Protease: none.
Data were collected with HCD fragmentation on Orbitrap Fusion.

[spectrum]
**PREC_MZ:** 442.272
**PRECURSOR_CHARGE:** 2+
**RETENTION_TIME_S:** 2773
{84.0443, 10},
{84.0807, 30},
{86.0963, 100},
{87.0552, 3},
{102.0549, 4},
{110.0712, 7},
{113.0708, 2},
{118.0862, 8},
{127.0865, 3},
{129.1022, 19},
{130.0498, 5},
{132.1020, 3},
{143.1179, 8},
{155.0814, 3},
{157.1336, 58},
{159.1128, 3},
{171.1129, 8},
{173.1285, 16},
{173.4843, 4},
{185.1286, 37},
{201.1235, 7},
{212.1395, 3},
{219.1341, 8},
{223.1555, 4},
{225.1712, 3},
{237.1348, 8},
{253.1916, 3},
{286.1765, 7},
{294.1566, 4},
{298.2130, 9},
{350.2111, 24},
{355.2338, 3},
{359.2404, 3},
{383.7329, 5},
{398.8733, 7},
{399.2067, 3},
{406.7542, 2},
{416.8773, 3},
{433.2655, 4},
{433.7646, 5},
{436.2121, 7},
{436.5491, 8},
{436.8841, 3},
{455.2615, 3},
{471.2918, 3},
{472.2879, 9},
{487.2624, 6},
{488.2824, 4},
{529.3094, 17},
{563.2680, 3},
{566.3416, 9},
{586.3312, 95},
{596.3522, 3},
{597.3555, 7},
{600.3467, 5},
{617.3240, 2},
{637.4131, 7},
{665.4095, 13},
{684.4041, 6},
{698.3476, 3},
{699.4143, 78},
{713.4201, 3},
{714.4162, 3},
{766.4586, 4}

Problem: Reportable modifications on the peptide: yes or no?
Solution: No modification to report.

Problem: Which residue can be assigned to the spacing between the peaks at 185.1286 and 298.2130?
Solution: Gap: 113.0844 | Match: leucine or isoleucine (L/I) | Residue mass: 113.0841

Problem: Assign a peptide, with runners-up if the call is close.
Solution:
1. ALLGGPRTV: confident

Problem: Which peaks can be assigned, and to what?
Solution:
86.0963	L/I immonium
118.0862	y1
127.0865	internal GP-28
143.1179	internal LG-28
155.0814	internal GP
157.1336	a2
171.1129	internal LG
185.1286	b2
201.1235	y2-18
219.1341	y2
298.2130	b3
350.2111	y7^2+
355.2338	b4
383.7329	b8^2+
406.7542	y8^2+
433.2655	precursor-18^2+
455.2615	y4-17
472.2879	y4
529.3094	y5
586.3312	y6
637.4131	a7
665.4095	b7
699.4143	y7
766.4586	b8

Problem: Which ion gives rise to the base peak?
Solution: The peak at m/z 86.0963 comes from L/I immonium, that is, the immonium ion of leucine or isoleucine.

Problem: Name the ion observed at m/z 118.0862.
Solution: Peak at m/z 118.0862, assigned y1: the last residue (V), charge 1+.

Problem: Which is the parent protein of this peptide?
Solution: Protein arginine N-methyltransferase 7 (PRMT7, Q9NVM4), residues 660 to 668.

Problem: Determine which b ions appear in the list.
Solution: b2, b3, b4, b7 and b8.